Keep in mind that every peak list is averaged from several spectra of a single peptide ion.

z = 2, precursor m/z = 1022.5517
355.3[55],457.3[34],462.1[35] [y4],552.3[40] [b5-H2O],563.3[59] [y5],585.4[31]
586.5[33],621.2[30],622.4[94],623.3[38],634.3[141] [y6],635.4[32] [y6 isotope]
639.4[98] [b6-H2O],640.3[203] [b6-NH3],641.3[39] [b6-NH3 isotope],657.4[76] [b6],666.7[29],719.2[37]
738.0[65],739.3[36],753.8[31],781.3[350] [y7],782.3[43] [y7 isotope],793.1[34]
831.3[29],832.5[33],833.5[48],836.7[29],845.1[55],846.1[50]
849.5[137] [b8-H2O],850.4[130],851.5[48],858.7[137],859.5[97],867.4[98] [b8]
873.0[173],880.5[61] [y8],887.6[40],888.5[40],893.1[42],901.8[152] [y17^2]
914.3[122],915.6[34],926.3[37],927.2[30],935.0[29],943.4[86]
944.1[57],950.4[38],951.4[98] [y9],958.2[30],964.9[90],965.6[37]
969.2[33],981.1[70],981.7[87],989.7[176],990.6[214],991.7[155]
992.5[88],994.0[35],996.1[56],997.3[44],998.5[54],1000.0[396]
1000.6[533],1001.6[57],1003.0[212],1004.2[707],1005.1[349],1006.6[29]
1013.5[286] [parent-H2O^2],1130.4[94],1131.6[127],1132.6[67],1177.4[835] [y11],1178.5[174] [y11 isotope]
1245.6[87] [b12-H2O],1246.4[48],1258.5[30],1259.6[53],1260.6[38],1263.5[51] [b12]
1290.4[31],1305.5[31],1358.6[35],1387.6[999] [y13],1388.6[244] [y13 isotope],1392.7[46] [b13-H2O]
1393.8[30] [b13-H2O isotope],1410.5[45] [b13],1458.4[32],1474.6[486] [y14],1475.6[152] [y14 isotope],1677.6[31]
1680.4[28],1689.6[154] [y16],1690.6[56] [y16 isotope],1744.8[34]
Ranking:
* QLLSQSPLPEAVFATDSLK: 0.99
Matched intensity: 47%
Bonds covered: 11 of 18
Source protein: Uncharacterized HTH-type transcriptional regulator YcjW (ycjW, P77615)
Protein positions: 237-255
Order not shown by the fragments: Q1-L2, S4-Q5, P7-L8, P9-E10, D16-K19

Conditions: The origin of the sample is Escherichia coli. Fragment ions were generated by CID. Fragment m/z values are accurate only to about 0.5.